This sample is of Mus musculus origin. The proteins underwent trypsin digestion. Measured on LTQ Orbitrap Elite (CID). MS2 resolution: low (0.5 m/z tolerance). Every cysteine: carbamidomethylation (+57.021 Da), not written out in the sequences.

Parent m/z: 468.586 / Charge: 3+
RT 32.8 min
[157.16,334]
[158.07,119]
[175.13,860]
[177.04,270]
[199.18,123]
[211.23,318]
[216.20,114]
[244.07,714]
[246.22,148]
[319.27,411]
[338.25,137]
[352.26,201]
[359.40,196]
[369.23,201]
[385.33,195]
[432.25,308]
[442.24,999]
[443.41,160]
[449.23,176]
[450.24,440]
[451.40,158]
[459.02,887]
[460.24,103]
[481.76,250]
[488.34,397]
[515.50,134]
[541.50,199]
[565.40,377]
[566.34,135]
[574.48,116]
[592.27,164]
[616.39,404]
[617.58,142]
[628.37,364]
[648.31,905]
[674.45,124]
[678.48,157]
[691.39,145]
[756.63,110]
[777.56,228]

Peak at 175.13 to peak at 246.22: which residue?
Observed 71.09, residue mass 71.04, matched to alanine (A).

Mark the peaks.
175.13 (y1) | 246.22 (y2) | 359.40 (y3) | 488.34 (y4) | 648.31 (y5) | 432.25 (y7++) | 481.76 (y8++) | 442.24 (b4) | 628.37 (b6) | 459.02 (b8++) | 157.16 (y1-H2O) | 443.41 (b4 13C)

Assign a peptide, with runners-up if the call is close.
RGLDVSKCEIAR, 99%

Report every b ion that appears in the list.
b4, b6 and b8.